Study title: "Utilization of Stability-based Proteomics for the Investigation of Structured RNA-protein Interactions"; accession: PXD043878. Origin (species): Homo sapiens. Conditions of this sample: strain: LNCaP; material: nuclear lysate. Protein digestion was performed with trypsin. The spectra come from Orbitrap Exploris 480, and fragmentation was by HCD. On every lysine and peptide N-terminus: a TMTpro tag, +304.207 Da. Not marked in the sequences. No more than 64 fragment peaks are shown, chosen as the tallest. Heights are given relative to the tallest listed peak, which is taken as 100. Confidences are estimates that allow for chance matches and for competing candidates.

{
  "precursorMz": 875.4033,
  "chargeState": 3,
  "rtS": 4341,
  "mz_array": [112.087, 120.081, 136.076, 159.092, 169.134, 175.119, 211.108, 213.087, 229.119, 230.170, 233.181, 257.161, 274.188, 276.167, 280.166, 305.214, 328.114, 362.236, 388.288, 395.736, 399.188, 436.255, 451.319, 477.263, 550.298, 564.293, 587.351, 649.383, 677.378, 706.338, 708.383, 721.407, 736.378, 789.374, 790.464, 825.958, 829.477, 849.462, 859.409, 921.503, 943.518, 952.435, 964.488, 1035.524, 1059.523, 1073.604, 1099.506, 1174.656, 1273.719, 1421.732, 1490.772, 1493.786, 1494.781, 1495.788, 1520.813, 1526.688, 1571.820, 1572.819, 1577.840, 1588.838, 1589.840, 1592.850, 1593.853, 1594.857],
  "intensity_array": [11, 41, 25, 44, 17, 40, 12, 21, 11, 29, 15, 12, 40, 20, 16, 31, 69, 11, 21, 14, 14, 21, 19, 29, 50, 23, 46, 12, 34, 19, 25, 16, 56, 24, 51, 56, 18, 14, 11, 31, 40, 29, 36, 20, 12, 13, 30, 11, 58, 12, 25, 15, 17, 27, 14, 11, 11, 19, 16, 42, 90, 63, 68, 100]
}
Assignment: MNWIDAPDDVFYM(+15.99)ATEETR [high, 99%]
Modified residues: oxidation on M13
Chemical formula: C109[13C]7H171N25[15N]2O38S2
Calculated mass: 2623.1895 Da
Precursor mass error: -0.6 ppm
Taxon: Homo sapiens
Order not shown by the fragments: P7-M13, A14-E17
Ions assigned:
112.09  imm. R-NH3
120.08  imm. F
136.08  imm. Y
159.09  imm. W
175.12  y1+
276.17  y2+
305.21  intact tag
328.11  int. PDD
436.26  b1+
550.30  b2+
706.34  y6+
708.38  a3+
736.38  b3+
789.37  y7-CH4SO+
849.46  b4+
952.44  y8-CH4SO+
964.49  b5+
1035.52  b6+
1099.51  y9-CH4SO+